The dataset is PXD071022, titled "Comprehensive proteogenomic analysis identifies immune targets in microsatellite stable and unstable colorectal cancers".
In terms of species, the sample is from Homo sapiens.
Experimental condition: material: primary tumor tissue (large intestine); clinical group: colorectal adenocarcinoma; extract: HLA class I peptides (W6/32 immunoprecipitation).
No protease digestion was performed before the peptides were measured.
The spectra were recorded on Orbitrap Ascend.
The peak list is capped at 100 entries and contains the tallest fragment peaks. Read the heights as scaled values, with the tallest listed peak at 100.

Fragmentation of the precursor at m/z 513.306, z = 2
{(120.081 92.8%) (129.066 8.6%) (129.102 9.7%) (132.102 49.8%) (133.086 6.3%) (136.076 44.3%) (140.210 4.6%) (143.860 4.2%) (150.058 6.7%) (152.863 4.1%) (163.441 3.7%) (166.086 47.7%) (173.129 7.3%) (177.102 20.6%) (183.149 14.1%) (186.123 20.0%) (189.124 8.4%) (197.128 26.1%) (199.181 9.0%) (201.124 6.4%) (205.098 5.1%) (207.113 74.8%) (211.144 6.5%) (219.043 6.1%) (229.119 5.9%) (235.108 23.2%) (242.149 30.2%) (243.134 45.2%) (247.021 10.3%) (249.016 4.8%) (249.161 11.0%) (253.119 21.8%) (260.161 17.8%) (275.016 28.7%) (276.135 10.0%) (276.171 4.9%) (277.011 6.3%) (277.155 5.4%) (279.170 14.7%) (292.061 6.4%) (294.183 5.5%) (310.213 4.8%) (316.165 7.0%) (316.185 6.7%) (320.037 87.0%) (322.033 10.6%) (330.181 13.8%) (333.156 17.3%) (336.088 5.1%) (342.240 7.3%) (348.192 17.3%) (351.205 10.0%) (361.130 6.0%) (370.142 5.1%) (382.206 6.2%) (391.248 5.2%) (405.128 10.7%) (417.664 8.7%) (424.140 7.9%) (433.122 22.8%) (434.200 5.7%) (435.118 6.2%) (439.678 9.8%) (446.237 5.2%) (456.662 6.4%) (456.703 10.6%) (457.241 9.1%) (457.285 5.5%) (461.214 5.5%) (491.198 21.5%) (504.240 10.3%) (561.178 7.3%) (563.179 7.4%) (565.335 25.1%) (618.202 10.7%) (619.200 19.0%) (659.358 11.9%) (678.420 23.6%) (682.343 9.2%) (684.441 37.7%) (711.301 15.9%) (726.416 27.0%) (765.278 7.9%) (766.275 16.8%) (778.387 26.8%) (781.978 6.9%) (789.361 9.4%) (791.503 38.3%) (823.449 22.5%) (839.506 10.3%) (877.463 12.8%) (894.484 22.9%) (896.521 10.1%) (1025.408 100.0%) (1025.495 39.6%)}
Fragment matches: 166.086 y1, 294.183 y2, 351.205 y3, 565.335 y5, 678.420 y6, 791.503 y7, 235.108 b2, 348.192 b3, 276.171 y2-H2O, 277.155 y2-NH3, 330.181 b3-H2O, 207.113 a2, 120.081 Imm-F, 136.076 Imm-Y
First choice: AYLITLGKF (0.50); else AYLLTLGKF (0.50)
Mass alone cannot separate the I and L versions.
Neutral mass: 1024.597 Da